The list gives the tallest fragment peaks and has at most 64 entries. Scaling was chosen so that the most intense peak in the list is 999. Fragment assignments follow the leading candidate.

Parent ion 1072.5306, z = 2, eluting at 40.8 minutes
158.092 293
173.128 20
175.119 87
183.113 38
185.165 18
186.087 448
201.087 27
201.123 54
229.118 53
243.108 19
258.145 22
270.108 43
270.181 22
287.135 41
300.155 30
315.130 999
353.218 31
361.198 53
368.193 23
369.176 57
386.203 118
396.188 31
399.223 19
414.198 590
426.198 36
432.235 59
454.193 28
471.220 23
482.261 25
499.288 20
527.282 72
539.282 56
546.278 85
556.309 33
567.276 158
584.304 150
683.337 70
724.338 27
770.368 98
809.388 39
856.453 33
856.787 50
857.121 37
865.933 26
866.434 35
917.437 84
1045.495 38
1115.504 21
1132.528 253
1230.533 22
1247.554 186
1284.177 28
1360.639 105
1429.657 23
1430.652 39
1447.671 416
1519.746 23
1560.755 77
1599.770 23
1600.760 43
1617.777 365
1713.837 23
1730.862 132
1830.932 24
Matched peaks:
* 315.130 = b3
* 414.198 = b4
* 186.087 = b2
* 1447.671 = y12
* 1617.777 = y14
* 158.092 = a2
* 1132.528 = y9
* 1247.554 = y10
* 584.304 = b6
* 1730.862 = y15
* 386.203 = a4
* 1360.639 = y11
* 770.368 = y6
* 175.119 = y1
* 546.278 = y4
* 917.437 = y7
* 1560.755 = y13
* 527.282 = b5
* 683.337 = y5
* 432.235 = y3
* 201.123 = IS internal
* 361.198 = y2
* 229.118 = EV internal
* 1600.760 = y14-NH3
* 287.135 = a3
* 809.388 = y14++
* 1430.652 = y12-NH3
* 183.113 = IS-H2O internal
* 1045.495 = y8
* 866.434 = y15++ isotope
* 556.309 = a6
* 396.188 = b4-H2O
* 300.155 = AEV internal
* 724.338 = y12++
* 201.087 = AE internal
* 865.933 = y15++
* 1429.657 = y12-H2O
* 1713.837 = y15-NH3
* 1599.770 = y14-H2O
* 1230.533 = y10-NH3
* 258.145 = GIS internal
* 270.181 = VIG internal
* 1115.504 = y9-NH3
* 173.128 = IS-CO internal
* 499.288 = a5
* 399.223 = EVIG internal
Candidates, best first:
* [Carbamidomethyl]-GAEVIGISIDSQFSHNAWR 70%
Measured neutral mass: 2143.047 Da

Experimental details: Origin (species): Aliivibrio salmonicida LFI1238. The sample: strain: LFI1238; medium: minimal medium with 1% beta-chitin as sole carbon source; time: mid-exponential phase. Peptides were produced with trypsin as the protease. Instrument: Q Exactive; fragmentation: HCD.